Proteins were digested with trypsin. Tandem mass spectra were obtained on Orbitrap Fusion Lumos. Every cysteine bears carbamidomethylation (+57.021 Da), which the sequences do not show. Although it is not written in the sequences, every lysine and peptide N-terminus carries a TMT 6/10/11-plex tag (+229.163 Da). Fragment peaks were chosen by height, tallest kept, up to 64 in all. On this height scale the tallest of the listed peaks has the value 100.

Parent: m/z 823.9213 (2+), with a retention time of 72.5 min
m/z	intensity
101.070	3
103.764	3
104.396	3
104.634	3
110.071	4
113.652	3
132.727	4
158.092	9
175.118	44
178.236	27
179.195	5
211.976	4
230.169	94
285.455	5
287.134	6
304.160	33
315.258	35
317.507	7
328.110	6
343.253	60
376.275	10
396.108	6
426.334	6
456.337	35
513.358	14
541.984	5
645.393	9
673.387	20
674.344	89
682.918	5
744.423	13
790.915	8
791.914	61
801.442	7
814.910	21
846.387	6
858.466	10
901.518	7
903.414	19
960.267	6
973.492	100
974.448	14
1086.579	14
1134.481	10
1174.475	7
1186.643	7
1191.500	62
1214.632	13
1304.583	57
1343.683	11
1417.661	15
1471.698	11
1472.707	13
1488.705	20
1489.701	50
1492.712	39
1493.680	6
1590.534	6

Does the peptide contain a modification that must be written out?
No.

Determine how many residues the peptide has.
Length: 13 residues.

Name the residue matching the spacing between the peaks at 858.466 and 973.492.
gap=115.026; residue=aspartate (D); residue mass=115.027

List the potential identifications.
#1 LLGCAGGDLQEER: very high, 99%

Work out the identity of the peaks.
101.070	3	immonium Q
103.764	3	n/a
104.396	3	n/a
104.634	3	n/a
110.071	4	n/a
113.652	3	n/a
132.727	4	n/a
158.092	9	y1-NH3
175.118	44	y1
178.236	27	n/a
179.195	5	n/a
211.976	4	n/a
230.169	94	cleaved tag
285.455	5	n/a
287.134	6	y2-NH3
304.160	33	y2
315.258	35	a1
317.507	7	n/a
328.110	6	n/a
343.253	60	b1
376.275	10	n/a
396.108	6	n/a
426.334	6	n/a
456.337	35	b2
513.358	14	b3
541.984	5	n/a
645.393	9	a4
673.387	20	b4
674.344	89	y5
682.918	5	n/a
744.423	13	b5
790.915	8	n/a
791.914	61	n/a
801.442	7	b6
814.910	21	prec-H2O²⁺
846.387	6	y7
858.466	10	b7
901.518	7	n/a
903.414	19	y8
960.267	6	n/a
973.492	100	b8
974.448	14	y9
1086.579	14	b9
1134.481	10	y10
1174.475	7	y11-NH3
1186.643	7	a10
1191.500	62	y11
1214.632	13	b10
1304.583	57	y12
1343.683	11	b11
1417.661	15	n/a
1471.698	11	n/a
1472.707	13	b12
1488.705	20	n/a
1489.701	50	n/a
1492.712	39	n/a
1493.680	6	n/a
1590.534	6	n/a

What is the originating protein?
Acyl-CoA synthetase family member 3 (ACSF3, A0ABI7WN92), residues 153 to 165.

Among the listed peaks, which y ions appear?
y1, y2, y5, y7, y8, y9, y10, y11 and y12.

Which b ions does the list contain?
b1, b2, b3, b4, b5, b6, b7, b8, b9, b10, b11 and b12.